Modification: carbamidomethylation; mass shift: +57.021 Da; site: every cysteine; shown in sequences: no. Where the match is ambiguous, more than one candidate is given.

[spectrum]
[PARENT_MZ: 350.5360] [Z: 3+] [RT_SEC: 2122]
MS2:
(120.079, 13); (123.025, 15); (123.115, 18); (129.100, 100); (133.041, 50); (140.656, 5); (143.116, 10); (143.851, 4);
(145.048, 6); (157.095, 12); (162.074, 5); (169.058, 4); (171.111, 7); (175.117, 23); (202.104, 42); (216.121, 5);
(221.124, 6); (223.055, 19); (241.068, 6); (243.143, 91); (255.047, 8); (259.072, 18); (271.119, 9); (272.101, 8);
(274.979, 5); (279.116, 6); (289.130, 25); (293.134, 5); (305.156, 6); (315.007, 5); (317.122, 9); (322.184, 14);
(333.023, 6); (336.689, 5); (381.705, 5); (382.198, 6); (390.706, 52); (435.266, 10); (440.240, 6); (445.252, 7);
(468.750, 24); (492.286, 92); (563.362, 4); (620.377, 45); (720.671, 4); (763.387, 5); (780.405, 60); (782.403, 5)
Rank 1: IGVCKGIFR (very high, 99%)
Elemental formula: C47H80N14O11S; Calculated monoisotopic mass: 1048.5852 Da; Precursor error: +1.0 ppm; Bond coverage: 8 of 8; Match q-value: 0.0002; Stretches of unproven order: none
Fragment matches:
y1: 175.117
y2: 322.184
y3: 435.266
y4: 492.286
y5: 620.377
y6: 780.405
y6^2: 390.706
y7^2: 440.240
y8^2: 468.750
b2: 171.111
y2-NH3: 305.156
y6-NH3: 763.387
y6-NH3^2: 382.198
a2: 143.116
internal-GV-CO: 129.100
internal-GV: 157.095
internal-CK: 289.130
internal-GVC: 317.122
immonium F: 120.079
immonium C(cam): 133.041

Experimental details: The sample was taken from Arabidopsis thaliana. The digestion used trypsin. For these measurements the instrument was Orbitrap Exploris 480 and fragmentation was done by HCD.